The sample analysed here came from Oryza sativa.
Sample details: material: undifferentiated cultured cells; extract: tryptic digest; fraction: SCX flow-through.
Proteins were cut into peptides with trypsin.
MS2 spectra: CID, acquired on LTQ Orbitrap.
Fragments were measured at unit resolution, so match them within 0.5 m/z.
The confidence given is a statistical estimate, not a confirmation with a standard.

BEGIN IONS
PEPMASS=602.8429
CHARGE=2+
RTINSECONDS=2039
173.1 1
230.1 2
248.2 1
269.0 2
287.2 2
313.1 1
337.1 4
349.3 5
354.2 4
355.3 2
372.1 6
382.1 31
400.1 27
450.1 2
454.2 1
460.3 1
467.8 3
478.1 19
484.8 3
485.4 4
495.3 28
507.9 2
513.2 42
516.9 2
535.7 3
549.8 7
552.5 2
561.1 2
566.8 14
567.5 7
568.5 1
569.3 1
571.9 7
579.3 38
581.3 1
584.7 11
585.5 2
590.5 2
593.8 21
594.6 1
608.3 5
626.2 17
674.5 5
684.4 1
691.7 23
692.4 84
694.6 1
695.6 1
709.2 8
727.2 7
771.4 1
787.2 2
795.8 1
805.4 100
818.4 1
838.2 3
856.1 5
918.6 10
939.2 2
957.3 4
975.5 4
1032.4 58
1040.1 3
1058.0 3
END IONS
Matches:
1. TAGGLILTETTK (secure)
Molecular formula: C52H93N13O19 | Calculated mass: 1203.6711 Da | Precursor error: +0.1 ppm | Intensity explained: 78% | Backbone bonds with an ion: 9 of 11 | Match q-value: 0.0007 | Observed mass: 1203.671 Da
Labelled peaks:
| m/z | ion |
|---|---|
| 805.4 | y7 |
| 692.4 | y6 |
| 1032.4 | y10 |
| 513.2 | b6 |
| 579.3 | y5 |
| 382.1 | b5-H2O |
| 495.3 | b6-H2O |
| 400.1 | b5 |
| 593.8 | prec-H2O^2+ |
| 478.1 | y4 |
| 626.2 | b7 |
| 918.6 | y8 |
| 709.2 | b8-H2O |
| 727.2 | b8 |
| 372.1 | a5 |
| 608.3 | b7-H2O |
| 349.3 | y3 |
| 975.5 | y9 |
| 787.2 | y7-H2O |
| 561.1 | y5-H2O |
| 516.9 | y10^2+ |
| 552.5 | y11^2+ |
| 287.2 | b4 |